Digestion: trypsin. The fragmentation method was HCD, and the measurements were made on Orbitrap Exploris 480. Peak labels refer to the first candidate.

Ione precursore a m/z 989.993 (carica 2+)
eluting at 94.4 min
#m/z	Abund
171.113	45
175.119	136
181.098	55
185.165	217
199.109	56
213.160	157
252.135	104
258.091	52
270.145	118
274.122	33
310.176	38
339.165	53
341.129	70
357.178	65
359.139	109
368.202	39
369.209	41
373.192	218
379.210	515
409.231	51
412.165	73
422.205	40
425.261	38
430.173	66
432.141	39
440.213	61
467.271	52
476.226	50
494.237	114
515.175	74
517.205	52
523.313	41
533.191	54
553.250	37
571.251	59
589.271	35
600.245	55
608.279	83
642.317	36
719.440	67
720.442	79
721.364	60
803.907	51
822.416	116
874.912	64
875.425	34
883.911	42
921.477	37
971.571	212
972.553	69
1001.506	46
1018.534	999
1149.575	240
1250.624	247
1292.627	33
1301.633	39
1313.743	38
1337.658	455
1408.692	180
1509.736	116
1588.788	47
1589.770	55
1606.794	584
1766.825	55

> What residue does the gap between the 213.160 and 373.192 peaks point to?
The gap is 160.032, which matches cysteine (C) with carbamidomethylation, residue mass 160.031.

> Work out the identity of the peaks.
y1 (175.119), y3 (379.210), y4 (494.237), y5 (608.279), y6 (721.364), y7 (822.416), y8 (921.477), y9 (1018.534), y10 (1149.575), y11 (1250.624), y12 (1337.658), y13 (1408.692), y14 (1509.736), y15 (1606.794), y15²⁺ (803.907), y16 (1766.825), y16²⁺ (883.911), b2 (213.160), b3 (373.192), y4-H2O (476.226), y9-NH3 (1001.506), y15-H2O (1588.788), y15-NH3 (1589.770), y16-H2O²⁺ (874.912), a2 (185.165), internal PT-CO (171.113), internal PT-H2O (181.098), internal PT (199.109), internal PTA-H2O (252.135), internal C[+57.0215]P (258.091), internal PTA (270.145), internal IC[+57.0215] (274.122), internal C[+57.0215]PT-H2O (341.129), internal PTAS (357.178), internal C[+57.0215]PT (359.139), internal C[+57.0215]PTA (430.173)

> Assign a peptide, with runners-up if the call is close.
VIC[+57.0215]PTASTMPVTLNN[+0.9840]GFR
Chance of being right: 99%

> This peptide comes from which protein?
palmitoyl-protein hydrolase (692950, Q2F5Q1), residues 45 to 62.

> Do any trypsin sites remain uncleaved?
None.

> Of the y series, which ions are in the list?
y1, y3, y4, y5, y6, y7, y8, y9, y10, y11, y12, y13, y14, y15 and y16.

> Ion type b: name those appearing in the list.
b2 and b3.